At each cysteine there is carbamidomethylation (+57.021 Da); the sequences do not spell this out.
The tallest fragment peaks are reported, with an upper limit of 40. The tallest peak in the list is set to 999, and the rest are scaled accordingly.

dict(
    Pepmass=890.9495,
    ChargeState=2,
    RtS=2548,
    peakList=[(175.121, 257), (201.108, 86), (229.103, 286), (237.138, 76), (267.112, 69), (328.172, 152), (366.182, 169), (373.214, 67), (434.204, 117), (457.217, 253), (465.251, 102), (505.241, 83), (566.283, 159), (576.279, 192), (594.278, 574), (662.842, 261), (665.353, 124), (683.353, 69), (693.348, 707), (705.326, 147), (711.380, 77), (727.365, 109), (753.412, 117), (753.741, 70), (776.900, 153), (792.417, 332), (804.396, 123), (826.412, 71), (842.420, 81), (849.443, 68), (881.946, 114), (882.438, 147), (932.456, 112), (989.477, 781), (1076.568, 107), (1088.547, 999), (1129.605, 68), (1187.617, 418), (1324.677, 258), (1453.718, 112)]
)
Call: PMVEHVVGQVEAAGSDR, 99%
Modifications: none | Precursor mass error: +15.2 ppm | Matched intensity: 93% | Backbone bonds with an ion: 14 of 16 | Source protein: Bifunctional protein GlmU (glmU, A0AAW9JRB1) | Taxon: Carnobacterium maltaromaticum | Measured neutral mass: 1779.884 Da | Residues the ladder does not order: G14-D16
Peak identities: 175.121 -> y1; 201.108 -> a2; 229.103 -> b2; 237.138 -> internal HV; 267.112 -> internal EH; 328.172 -> b3; 366.182 -> internal VEH; 434.204 -> y4; 457.217 -> b4; 465.251 -> internal VEHV; 505.241 -> y5; 566.283 -> a5; 576.279 -> y6; 594.278 -> b5; 662.842 -> y13 2+; 665.353 -> a6; 693.348 -> b6; 705.326 -> y7; 727.365 -> y14 2+; 776.900 -> y15 2+; 792.417 -> b7; 804.396 -> y8; 842.420 -> y16 2+; 849.443 -> b8; 881.946 -> p-H2O 2+; 882.438 -> p-NH3 2+; 932.456 -> y9; 989.477 -> y10; 1076.568 -> b10; 1088.547 -> y11; 1187.617 -> y12; 1324.677 -> y13; 1453.718 -> y14

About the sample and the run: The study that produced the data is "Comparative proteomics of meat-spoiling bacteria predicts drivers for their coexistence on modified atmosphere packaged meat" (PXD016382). Conditions of this sample: material: bacterial cells; medium: meat simulation medium; time: exponential growth phase. Protein cleavage by trypsin. Setup: Q Exactive HF-X, HCD.